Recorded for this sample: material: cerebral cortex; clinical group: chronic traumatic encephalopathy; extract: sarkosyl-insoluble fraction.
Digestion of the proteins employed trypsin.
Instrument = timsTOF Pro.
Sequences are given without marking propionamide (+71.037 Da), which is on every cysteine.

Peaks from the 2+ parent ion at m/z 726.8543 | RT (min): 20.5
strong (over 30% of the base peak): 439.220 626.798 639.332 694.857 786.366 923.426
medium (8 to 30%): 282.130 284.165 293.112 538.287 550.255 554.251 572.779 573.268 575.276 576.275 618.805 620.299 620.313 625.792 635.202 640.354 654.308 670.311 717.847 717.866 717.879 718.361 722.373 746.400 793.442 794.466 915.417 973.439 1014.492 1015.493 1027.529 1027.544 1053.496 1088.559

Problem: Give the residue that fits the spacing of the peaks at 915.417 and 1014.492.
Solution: The spacing comes out at 99.075. That corresponds to valine (V), residue mass 99.068.

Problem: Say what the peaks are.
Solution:
439.220: y3
538.287: y4
639.332: y5
786.366: y6
923.426: y7
576.275: y9²⁺
626.798: y10²⁺
670.311: y11²⁺
915.417: b8
1014.492: b9
722.373: y6-CH4SO
284.165: b3-H2O
694.857: p-CH4SO²⁺
717.847: p-H2O²⁺
293.112: int. YE

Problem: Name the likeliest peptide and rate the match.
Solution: LSTVEHM(ox)TVYEK [0.99]

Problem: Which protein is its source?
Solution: Glycerophosphocholine cholinephosphodiesterase ENPP6 (ENPP6, Q6UWR7), residues 290 to 301.

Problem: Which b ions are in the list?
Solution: b8 and b9.